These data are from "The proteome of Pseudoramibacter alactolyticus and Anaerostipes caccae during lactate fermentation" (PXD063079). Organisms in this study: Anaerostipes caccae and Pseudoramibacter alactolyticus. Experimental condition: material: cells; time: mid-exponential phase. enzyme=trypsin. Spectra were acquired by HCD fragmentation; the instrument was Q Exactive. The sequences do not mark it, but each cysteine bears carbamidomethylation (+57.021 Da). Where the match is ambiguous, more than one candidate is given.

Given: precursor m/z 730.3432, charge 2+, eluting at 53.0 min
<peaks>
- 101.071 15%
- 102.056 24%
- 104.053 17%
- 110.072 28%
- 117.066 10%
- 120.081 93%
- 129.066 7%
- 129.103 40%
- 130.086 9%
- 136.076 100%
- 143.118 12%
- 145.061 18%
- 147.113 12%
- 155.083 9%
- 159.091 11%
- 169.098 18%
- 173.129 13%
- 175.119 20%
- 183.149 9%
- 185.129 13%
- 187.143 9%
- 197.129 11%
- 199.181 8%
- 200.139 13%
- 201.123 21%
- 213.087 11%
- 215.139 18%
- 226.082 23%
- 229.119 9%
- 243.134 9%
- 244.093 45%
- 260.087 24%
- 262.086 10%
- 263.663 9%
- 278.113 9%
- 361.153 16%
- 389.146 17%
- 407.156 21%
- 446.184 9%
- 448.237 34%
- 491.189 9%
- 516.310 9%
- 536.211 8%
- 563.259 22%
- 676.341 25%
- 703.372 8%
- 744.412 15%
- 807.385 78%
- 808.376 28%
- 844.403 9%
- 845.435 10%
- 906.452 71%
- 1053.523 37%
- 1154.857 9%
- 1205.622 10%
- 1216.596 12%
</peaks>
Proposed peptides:
1. ENYFVMLDLCR, 99%
Mods: only the fixed ones; Calculated mass: 1458.6636 Da; Precursor mass error: +5.7 ppm; Share of listed intensity explained: 59%; Bonds covered: 8 of 10; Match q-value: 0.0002; Protein's organism: Anaerostipes caccae; Measured neutral mass: 1458.672 Da; Order not shown by the fragments: E1-N2, L9-C10
Explained peaks: {"imm. Y": 136.076, "imm. F": 120.081, "y6": 807.385, "y7": 906.452, "b2": 244.093, "y8": 1053.523, "y3": 448.237, "y5": 676.341, "a1": 102.056, "b2-18": 226.082, "y4": 563.259, "internal LD-28": 201.123, "b3": 407.156, "y1": 175.119, "imm. M": 104.053, "b3-18": 389.146, "y9": 1216.596, "internal LD": 229.119, "internal NY": 278.113, "b4-18": 536.211}